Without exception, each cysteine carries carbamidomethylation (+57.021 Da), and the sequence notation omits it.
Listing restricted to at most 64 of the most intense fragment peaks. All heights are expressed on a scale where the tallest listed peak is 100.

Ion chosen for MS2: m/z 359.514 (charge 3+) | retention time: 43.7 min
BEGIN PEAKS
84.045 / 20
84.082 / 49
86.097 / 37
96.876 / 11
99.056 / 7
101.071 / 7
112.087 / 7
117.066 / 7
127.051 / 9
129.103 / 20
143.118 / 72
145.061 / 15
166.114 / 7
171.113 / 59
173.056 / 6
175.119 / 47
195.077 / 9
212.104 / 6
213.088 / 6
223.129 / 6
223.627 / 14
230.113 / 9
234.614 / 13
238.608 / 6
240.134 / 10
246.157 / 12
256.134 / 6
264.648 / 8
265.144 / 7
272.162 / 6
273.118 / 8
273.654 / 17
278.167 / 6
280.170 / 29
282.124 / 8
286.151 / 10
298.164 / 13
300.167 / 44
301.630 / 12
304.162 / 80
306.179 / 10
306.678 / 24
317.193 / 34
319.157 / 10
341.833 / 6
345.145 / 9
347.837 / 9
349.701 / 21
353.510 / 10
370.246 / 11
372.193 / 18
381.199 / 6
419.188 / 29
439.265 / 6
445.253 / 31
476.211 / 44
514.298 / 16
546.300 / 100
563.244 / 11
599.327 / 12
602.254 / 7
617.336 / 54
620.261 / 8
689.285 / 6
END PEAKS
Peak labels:
  175.119 y(1)
  304.162 y(2)
  419.188 y(3)
  476.211 y(4)
  238.608 y(4)^2
  563.244 y(5)
  282.124 y(5)^2
  620.261 y(6)
  370.246 b(3)
  514.298 b(5)
  286.151 y(2)-H2O
  273.118 y(5)-H2O^2
  602.254 y(6)-H2O
  301.630 y(6)-H2O^2
  689.285 y(7)-H2O
  345.145 y(7)-H2O^2
  240.134 b(2)-NH3
  439.265 b(4)-H2O
  353.510 precursor-H2O^3
  84.045 immonium E-H2O
  84.082 immonium K-NH3
  86.097 immonium L/I
  101.071 immonium Q
  112.087 immonium R-NH3
Rank 1: KQLSGSGDER (90%)
Modifications: none
Share of listed intensity explained: 38%
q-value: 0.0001
Residues the ladder does not order: K1-L3

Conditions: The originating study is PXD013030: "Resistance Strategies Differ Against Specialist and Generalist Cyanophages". Sample details: organism: Synechococcus; treatment: cyanophage infection. Digestion was done with trypsin. Spectra were recorded on Q Exactive using HCD fragmentation.